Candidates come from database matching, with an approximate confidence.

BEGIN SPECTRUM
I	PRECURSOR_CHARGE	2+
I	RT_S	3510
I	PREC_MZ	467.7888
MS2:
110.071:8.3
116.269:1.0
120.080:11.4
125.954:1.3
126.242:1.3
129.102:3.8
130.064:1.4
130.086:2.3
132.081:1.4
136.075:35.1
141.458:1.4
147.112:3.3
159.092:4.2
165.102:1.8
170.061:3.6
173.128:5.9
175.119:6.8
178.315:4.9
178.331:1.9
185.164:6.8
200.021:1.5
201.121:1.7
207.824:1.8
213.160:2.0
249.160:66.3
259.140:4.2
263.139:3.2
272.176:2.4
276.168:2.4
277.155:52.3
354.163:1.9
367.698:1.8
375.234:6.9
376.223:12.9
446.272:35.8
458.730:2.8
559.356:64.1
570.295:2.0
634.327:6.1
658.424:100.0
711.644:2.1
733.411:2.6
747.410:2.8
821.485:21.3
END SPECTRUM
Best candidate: LYVIAVTR
Estimated probability: 99%
Next best: -
PTMs: none; Elemental formula: C44H75N11O11; Calculated monoisotopic mass: 933.5648 Da; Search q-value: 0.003; Measured neutral mass: 933.563 Da; Specificity: one end was not made by the enzyme; Residues the ladder does not order: none
Interpreted peaks:
imm(Y) 136.075
int. VT-CO 173.128
y1 175.119
int. VI-CO 185.164
int. VT 201.121
int. VI 213.160
a2 249.160
int. YV 263.139
y2 276.168
b2 277.155
y3 375.234
b3 376.223
y4 446.272
y5 559.356
y6 658.424
y7 821.485

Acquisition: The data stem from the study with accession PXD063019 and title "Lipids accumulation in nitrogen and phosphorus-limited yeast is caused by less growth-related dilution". Species in the dataset: Yarrowia lipolytica and Rhodotorula toruloides. Recorded for this sample: strain: IFO0880; material: cells; method: label-free data-dependent acquisition, Orbitrap Fusion Lumos. Cleaved with trypsin. The method of fragmentation was HCD.